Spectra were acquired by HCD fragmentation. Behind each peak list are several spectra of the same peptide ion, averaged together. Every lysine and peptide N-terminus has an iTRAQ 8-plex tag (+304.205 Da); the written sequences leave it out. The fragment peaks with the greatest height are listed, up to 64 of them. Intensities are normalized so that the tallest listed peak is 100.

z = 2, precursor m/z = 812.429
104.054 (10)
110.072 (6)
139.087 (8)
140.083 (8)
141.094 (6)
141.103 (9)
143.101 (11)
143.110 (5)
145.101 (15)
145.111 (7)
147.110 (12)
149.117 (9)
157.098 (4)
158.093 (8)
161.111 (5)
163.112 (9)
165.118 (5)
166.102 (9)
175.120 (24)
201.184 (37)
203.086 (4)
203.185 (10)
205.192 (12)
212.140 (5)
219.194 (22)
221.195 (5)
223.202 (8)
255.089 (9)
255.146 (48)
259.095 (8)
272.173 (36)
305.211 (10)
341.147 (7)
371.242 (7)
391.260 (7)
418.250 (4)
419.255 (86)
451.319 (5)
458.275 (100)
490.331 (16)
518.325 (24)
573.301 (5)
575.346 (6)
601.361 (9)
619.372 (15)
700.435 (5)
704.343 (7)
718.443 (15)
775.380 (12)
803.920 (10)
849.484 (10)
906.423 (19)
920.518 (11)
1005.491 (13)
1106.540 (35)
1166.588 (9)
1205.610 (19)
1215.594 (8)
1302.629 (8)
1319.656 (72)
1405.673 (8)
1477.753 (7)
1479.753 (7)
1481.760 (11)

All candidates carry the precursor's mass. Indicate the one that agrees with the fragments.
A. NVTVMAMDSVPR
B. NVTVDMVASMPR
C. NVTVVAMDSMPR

NVTVMAMDSVPR (A). Looking at matched b and y ions, we get 18 for A, 10 for B and 10 for C.

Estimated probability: 99%
Fragment matches:
  175.120 y1
  272.173 y2
  371.242 y3
  458.275 y4
  573.301 y5
  704.343 y6
  775.380 y7
  906.423 y8
  1005.491 y9
  1106.540 y10
  1205.610 y11
  419.255 b1
  518.325 b2
  619.372 b3
  718.443 b4
  849.484 b5
  920.518 b6
  1166.588 b8
  158.093 y1-NH3
  255.146 y2-NH3
  601.361 b3-H2O
  700.435 b4-H2O
  391.260 a1
  490.331 a2
  803.920 parent-NH3²⁺
  203.086 internal MA
  104.054 M immonium
  305.211 intact tag